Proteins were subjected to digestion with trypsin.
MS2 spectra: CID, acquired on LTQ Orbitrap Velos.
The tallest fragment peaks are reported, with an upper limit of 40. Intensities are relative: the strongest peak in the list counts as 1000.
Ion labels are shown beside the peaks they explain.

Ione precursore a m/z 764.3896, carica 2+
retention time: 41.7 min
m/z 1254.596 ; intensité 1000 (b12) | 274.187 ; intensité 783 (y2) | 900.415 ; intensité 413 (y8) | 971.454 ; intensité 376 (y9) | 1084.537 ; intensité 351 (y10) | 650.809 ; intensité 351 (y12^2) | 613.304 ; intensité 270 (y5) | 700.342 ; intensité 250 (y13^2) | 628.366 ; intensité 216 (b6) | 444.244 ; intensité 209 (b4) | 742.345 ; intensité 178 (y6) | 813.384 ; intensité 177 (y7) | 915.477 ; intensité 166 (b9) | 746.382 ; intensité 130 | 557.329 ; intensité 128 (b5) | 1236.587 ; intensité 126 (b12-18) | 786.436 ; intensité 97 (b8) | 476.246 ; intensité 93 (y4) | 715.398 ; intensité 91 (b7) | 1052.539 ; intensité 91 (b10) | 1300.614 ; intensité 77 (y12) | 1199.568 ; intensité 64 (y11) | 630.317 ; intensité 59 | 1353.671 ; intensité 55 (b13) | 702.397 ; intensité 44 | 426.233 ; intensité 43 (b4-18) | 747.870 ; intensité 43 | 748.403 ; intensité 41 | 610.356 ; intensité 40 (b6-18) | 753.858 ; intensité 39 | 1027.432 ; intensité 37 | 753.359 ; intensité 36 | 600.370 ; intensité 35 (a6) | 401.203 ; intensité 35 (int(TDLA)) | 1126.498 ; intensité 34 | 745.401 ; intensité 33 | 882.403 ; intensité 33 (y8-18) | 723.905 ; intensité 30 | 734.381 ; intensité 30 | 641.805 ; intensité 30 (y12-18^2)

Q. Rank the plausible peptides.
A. KVTDLASAEHSDVR (confidence 0.99)

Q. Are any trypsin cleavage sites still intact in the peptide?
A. The number of missed sites is 1: after K1.

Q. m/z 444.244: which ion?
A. m/z 444.244 corresponds to b4, i.e. the first 4 residues (KVTD), charge 1+.

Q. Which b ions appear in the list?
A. b4, b5, b6, b7, b8, b9, b10, b12 and b13.